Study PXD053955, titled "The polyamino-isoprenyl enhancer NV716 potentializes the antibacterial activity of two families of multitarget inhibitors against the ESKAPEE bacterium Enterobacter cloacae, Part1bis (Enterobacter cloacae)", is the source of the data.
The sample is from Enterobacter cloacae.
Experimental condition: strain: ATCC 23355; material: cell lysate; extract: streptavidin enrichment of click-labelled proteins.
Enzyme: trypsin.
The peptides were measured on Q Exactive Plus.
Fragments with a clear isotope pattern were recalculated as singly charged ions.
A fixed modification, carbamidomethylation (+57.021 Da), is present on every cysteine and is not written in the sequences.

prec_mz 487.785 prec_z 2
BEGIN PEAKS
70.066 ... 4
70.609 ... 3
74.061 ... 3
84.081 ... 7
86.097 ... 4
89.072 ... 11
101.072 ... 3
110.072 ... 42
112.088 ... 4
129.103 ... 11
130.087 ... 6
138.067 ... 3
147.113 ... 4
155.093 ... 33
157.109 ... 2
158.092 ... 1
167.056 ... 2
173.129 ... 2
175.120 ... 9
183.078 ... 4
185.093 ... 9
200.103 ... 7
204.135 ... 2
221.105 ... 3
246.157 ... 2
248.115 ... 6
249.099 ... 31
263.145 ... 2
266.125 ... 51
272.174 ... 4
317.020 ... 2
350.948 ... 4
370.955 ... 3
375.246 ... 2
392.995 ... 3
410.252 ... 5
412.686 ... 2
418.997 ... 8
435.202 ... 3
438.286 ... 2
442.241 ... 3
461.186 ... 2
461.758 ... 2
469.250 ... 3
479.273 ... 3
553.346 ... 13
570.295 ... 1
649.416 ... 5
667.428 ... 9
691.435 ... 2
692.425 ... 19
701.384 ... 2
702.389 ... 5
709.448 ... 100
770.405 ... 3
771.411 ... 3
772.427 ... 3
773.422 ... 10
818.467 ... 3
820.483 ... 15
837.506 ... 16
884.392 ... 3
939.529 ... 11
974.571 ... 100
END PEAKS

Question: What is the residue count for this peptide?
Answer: A total of 8 residues.

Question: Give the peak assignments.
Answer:
175.120: y1
272.174: y2
709.448: y6
837.506: y7
266.125: b2
157.109: y1-H2O
158.092: y1-NH3
692.425: y6-NH3
820.483: y7-NH3
248.115: b2-H2O
249.099: b2-NH3
479.273: parent-NH3²⁺
974.571: parent
438.286: internal PIAR
70.066: immonium P
86.097: immonium L/I
101.072: immonium Q
110.072: immonium H
112.088: immonium R-NH3

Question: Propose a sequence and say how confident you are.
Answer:
  HQPIARPR - 98%

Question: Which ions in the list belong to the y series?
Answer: y1, y2, y6 and y7.

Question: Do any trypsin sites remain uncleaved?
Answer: Count: 0.

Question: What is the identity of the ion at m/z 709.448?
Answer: The annotation at m/z 709.448 is y6, which stands for the last 6 residues (PIARPR), charge 1+.